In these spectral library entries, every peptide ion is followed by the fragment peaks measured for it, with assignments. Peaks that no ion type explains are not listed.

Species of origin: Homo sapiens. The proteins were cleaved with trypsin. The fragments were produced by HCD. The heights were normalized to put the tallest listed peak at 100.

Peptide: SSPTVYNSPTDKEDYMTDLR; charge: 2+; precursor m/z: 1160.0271
136.076 <3> <Imm-Y> / 171.113 <8> <internal-PT-CO> / 175.119 <14> <y1> / 181.097 <26> <internal-PT-H2O> / 199.108 <23> <internal-PT> / 254.114 <7> <b3-H2O> /
271.176 <4> <y2-NH3> / 278.114 <5> <internal-YN> / 280.166 <23> <internal-PTV-H2O> / 288.203 <100> <y2> / 298.176 <17> <internal-PTV> / 355.161 <40> <b4-H2O> /
365.145 <6> <internal-YNS> / 373.171 <21> <b4> / 377.182 <3> <internal-VYN> / 403.231 <6> <y3> / 442.230 <5> <internal-PTDK> / 444.245 <5> <a5> /
454.229 <33> <b5-H2O> / 461.240 <5> <internal-PTVY> / 472.240 <8> <b5> / 504.277 <5> <y4> / 575.282 <3> <internal-PTVYN> / 617.291 <5> <b6-H2O> /
662.315 <6> <internal-PTVYNS> / 742.339 <9> <y12^2> / 785.860 <5> <y13^2> / 798.382 <35> <y6> / 913.409 <9> <y7> / 924.402 <6> <y15^2> /
1042.452 <10> <y8> / 1072.993 <11> <y18^2> / 1170.545 <28> <y9> / 1285.581 <6> <y10> / 1386.618 <6> <y11> / 1483.672 <42> <y12> /
1553.670 <4> <y13-NH3> / 1570.707 <24> <y13> / 1667.723 <8> <b15-NH3> / 1684.747 <19> <b15> / 1830.793 <8> <y15-NH3> / 1847.807 <31> <y15>
Match probability: 0.99

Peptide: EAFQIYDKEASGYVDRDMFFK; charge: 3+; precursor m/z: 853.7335
101.071 <10> <Imm-Q> / 102.055 <8> <a1> / 120.081 <100> <Imm-F> / 129.102 <36> <y1-H2O> / 130.086 <18> <y1-NH3> / 136.075 <13> <Imm-Y> /
147.112 <25> <y1> / 173.091 <16> <a2> / 183.076 <9> <b2-H2O> / 201.086 <30> <b2> / 276.134 <38> <internal-FQ> / 294.180 <22> <y2> /
330.143 <12> <b3-H2O> / 347.170 <13> <internal-AFQ> / 348.153 <9> <b3> / 458.202 <13> <b4-H2O> / 476.213 <17> <b4> / 572.290 <14> <y4> /
782.853 <7> <y13^2> / 787.040 <8> <y19^3> / 787.372 <13> <y19^3 isotope> / 843.415 <7> <y6> / 846.903 <22> <y14^2> / 848.053 <17> <precursor-NH3^3> /
904.415 <14> <y15^2> / 958.446 <6> <y7> / 985.952 <39> <y16^2> / 1033.981 <6> <y17-NH3^2> / 1042.491 <21> <y17^2> / 1098.009 <11> <y18-NH3^2> /
1106.513 <6> <y18^2> / 1133.507 <6> <b19^2> / 1364.633 <7> <y11>
Match probability: 0.99

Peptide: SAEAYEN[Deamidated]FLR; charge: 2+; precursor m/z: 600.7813
120.081 <11> <Imm-F> / 131.082 <75> <a2> / 136.076 <50> <Imm-Y> / 159.076 <91> <b2> / 173.092 <17> <internal-AE-CO> / 175.119 <36> <y1> /
183.077 <12> <internal-AE-H2O> / 201.087 <32> <internal-AE> / 207.113 <8> <internal-AY-CO> / 235.108 <5> <internal-AY> / 270.108 <7> <b3-H2O> / 272.124 <6> <internal-AEA> /
288.119 <55> <b3> / 288.202 <14> <y2> / 293.113 <9> <internal-YE> / 341.146 <6> <b4-H2O> / 359.156 <22> <b4> / 435.271 <100> <y3> /
533.274 <9> <y4-NH3> / 550.298 <88> <y4> / 661.331 <12> <y5-H2O> / 679.340 <81> <y5> / 842.403 <96> <y6> / 913.441 <88> <y7> /
1024.473 <12> <y8-H2O> / 1042.485 <39> <y8>
Match probability: 0.99

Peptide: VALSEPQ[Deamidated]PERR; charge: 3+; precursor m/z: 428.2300
143.118 <23> <a2> / 157.133 <4> <internal-AL-CO> / 171.113 <21> <b2> / 173.128 <4> <internal-LS-CO> / 175.119 <20> <y1> / 183.113 <2> <internal-LS-H2O> /
185.128 <2> <internal-AL> / 189.087 <2> <internal-SE-CO> / 199.108 <4> <internal-EP-CO> / 201.123 <2> <internal-LS> / 217.081 <2> <internal-SE> / 227.102 <7> <internal-EP> /
270.648 <2> <y4-NH3^2> / 279.162 <12> <y4^2> / 331.219 <11> <y2> / 383.695 <5> <y6-NH3^2> / 392.209 <55> <y6^2> / 447.725 <4> <y7-H2O^2> /
453.197 <2> <internal-EPQ[Deamidated]P> / 456.729 <6> <y7^2> / 500.246 <54> <y8^2> / 540.292 <9> <y4-NH3> / 547.784 <5> <y9-H2O^2> / 548.283 <5> <y9-H2O^2 isotope> /
556.789 <100> <y9^2> / 583.299 <2> <y10-H2O^2> / 592.307 <83> <y10^2> / 609.296 <2> <internal-PQ[Deamidated]PER> / 766.382 <9> <y6-NH3> / 783.411 <11> <y6> /
982.457 <2> <y8-NH3> / 999.483 <2> <y8>
Match probability: 0.99

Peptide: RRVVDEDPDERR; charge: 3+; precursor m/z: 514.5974
112.087 <3> <Imm-R-NH3> / 157.108 <5> <b2^2> / 166.113 <7> <y2^2> / 175.119 <29> <y1> / 221.629 <2> <y3-H2O^2> / 230.635 <39> <y3^2> /
286.151 <2> <internal-ER> / 313.209 <2> <b2> / 313.690 <29> <b5^2> / 327.669 <11> <y5-H2O^2> / 331.219 <5> <y2> / 336.674 <100> <y5^2> /
342.127 <2> <internal-EDP> / 378.211 <7> <b6^2> / 394.187 <4> <y6^2> / 426.720 <5> <b7-H2O^2> / 427.215 <4> <b7-NH3^2> / 435.724 <73> <b7^2> /
442.254 <2> <y3-H2O> / 443.235 <2> <y3-NH3> / 449.703 <2> <y7-H2O^2> / 458.708 <9> <y7^2> / 460.262 <7> <y3> / 462.564 <8> <y11^3> /
498.230 <6> <internal-PDER> / 508.594 <38> <precursor-H2O^3> / 508.925 <52> <precursor-NH3^3> / 541.765 <9> <b9^2> / 606.286 <4> <b10^2> / 609.347 <6> <b5-NH3> /
626.373 <10> <b5> / 654.331 <12> <y5-H2O> / 672.342 <16> <y5> / 684.336 <7> <b11^2> / 693.343 <2> <y11^2> / 755.422 <2> <b6> /
852.431 <6> <b7-H2O> / 853.419 <12> <b7-NH3> / 870.442 <18> <b7>
Match probability: 0.99